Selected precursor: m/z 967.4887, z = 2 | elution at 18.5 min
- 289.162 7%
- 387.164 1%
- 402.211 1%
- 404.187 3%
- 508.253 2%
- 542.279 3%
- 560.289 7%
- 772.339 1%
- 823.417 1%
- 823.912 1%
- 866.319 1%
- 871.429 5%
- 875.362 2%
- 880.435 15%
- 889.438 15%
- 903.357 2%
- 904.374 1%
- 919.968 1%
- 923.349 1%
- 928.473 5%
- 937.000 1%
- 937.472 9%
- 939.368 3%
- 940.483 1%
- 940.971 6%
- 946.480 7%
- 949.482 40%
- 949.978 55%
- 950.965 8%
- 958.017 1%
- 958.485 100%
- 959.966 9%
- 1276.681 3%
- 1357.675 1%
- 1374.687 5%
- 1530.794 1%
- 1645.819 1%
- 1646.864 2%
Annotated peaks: {"289.162": "y3", "387.164": "y4-NH3", "402.211": "b4", "404.187": "y4", "542.279": "y5-H2O", "560.289": "y5", "772.339": "y8-NH3", "823.417": "b17++", "823.912": "b17++ isotope", "871.429": "b19-H2O++", "880.435": "b19++", "958.485": "precursor-H2O++", "1357.675": "b15-NH3", "1374.687": "b15", "1530.794": "b16", "1645.819": "b17"}
ID: SASRPARPGPAPGGDRDGGR, probability 90%
Elemental formula: C77H128N32O27; Theoretical neutral mass: 1932.9627 Da; Cleavages seen: 5 of 19; From protein: Plectin/eS10 N-terminal domain-containing protein (Esi_0071_0067, D7G639); Protein's organism: Ectocarpus siliculosus; Order not fixed by the main ion series: S1-R4, P5-D15

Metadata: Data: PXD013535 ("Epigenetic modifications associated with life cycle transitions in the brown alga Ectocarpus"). Species sampled: Ectocarpus siliculosus. Conditions of this sample: strain: Ec32; material: histones from isolated nuclei; extract: acid-extracted histones, SDS-PAGE gel band, protease digest. Proteolysis was carried out with trypsin. Fragmentation: HCD; instrument: Q Exactive HF-X.